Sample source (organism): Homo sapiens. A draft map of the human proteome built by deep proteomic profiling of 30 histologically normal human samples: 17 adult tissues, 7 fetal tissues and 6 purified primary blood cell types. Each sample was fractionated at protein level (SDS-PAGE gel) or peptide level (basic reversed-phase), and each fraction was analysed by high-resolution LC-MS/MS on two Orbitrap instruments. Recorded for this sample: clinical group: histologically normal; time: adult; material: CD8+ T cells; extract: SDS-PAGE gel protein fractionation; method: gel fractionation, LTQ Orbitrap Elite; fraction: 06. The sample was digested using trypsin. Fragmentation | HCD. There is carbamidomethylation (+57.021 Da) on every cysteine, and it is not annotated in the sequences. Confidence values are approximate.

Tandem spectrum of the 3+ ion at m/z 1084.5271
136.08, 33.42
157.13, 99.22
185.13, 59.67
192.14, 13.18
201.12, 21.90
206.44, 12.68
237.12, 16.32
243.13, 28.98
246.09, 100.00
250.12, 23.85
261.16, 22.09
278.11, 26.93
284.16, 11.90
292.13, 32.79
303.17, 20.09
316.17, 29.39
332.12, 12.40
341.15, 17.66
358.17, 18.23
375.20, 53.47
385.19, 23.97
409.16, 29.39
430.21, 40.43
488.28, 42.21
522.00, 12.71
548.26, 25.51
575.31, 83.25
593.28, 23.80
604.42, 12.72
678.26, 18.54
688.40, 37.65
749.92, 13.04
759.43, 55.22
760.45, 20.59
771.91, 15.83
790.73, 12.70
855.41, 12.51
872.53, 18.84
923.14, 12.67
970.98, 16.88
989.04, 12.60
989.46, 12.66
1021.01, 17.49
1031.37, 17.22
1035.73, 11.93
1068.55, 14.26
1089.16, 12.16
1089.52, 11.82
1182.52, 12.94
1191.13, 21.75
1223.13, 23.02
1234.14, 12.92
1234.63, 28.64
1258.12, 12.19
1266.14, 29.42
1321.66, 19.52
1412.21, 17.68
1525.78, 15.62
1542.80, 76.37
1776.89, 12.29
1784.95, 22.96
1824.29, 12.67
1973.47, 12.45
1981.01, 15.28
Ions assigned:
261.16 y2
375.20 y3
488.28 y4
575.31 y5
688.40 y6
759.43 y7
872.53 y8
1542.80 y14
771.91 y14²⁺
970.98 y17²⁺
1266.14 y23²⁺
185.13 b2
316.17 b3
430.21 b4
593.28 b5
855.41 b15²⁺
358.17 y3-NH3
1525.78 y14-NH3
1776.89 y16-NH3
1321.66 y24-NH3²⁺
157.13 a2
201.12 int. SL
243.13 int. EI
246.09 int. MN
250.12 int. NY-CO
278.11 int. NY
292.13 int. YQ
409.16 int. MNY
136.08 immonium Y
Best candidate: AIMNYQSGFSLVM(+15.99)NHPACVNEIALSLNNK
Probability correct: 0.99
Runners-up: none
Modifications: oxidation on M13; Elemental formula: C140H223N39O44S3; Calculated mass: 3250.5573 Da; Residues whose order the peaks leave open: A1-I2, S7-V12, M13-H15, P16-E21, N28-K29